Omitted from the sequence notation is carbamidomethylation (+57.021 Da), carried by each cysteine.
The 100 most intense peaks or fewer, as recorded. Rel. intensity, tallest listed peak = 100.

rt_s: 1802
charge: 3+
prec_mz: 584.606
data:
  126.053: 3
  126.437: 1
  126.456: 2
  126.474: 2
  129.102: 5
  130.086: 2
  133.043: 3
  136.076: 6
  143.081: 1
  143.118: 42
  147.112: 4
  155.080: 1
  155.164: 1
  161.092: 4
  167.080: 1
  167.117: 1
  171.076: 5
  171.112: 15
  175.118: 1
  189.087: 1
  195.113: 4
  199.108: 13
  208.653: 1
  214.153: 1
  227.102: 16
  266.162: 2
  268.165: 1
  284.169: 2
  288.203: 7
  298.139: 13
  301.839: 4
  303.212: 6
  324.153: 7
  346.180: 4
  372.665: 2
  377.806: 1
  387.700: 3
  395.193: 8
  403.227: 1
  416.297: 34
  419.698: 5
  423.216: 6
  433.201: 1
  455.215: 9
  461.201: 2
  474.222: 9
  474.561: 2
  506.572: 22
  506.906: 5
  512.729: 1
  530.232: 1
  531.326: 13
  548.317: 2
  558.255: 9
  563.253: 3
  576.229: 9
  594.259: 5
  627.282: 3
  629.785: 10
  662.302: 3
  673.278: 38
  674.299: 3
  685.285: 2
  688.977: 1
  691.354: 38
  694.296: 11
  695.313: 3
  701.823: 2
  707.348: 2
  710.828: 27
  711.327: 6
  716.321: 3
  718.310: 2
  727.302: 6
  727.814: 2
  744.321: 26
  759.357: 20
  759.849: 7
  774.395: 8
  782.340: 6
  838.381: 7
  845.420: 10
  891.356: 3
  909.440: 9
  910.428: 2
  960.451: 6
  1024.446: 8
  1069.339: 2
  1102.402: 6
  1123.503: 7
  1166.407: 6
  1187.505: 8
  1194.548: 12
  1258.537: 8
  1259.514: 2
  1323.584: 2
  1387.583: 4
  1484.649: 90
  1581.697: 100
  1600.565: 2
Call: AVPPEAYDAM[+15.9949]CDLRK
Confidence: very high
Modified residues: oxidation on M10
Elemental formula: C74H118N20O25S2
Monoisotopic mass: 1750.8018 Da
Intensity explained: 72%
Species: Sordaria macrospora
Precursor neutral mass: 1750.796 Da
Explained peaks: 147.112 y1 +K, 303.212 y2 +R, 416.297 y3 +L, 208.653 y3^2+, 531.326 y4 +D, 266.162 y4^2+, 691.354 y5 +C, 346.180 y5^2+, 838.381 y6 +M[+15.9949], 419.698 y6^2+, 909.440 y7 +A, 455.215 y7^2+, 1024.446 y8 +D, 512.729 y8^2+, 1187.505 y9 +Y, 594.259 y9^2+, 1258.537 y10 +A, 629.785 y10^2+, 1387.583 y11 +E, 694.296 y11^2+, 1484.649 y12 +P, 1581.697 y13 +P, 171.112 b2 +AV, 268.165 b3 +P, 129.102 y1-18, 130.086 y1-17, 387.700 y6-64^2+, 845.420 y7-64, 423.216 y7-64^2+, 960.451 y8-64, 1194.548 y10-64, 662.302 y11-64^2+, 685.285 y11-18^2+, 782.340 y13-18^2+, 143.118 a2, 167.117 int. PP-28, 195.113 int. PP, 199.108 int. PE-28, 227.102 int. PE, 298.139 int. PEA, 324.153 int. PPE, 395.193 int. PPEA, 461.201 int. PEAY, 558.255 int. PPEAY, 576.229 int. PEAYD, 673.278 int. PPEAYD, 133.043 C(cam) immonium, 136.076 Y immonium

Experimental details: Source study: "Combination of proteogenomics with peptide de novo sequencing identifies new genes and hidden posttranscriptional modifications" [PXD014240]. The sample was taken from Sordaria macrospora. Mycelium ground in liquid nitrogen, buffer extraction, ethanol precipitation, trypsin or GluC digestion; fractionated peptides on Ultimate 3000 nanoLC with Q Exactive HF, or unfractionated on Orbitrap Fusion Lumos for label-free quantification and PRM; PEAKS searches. The sample was digested using trypsin.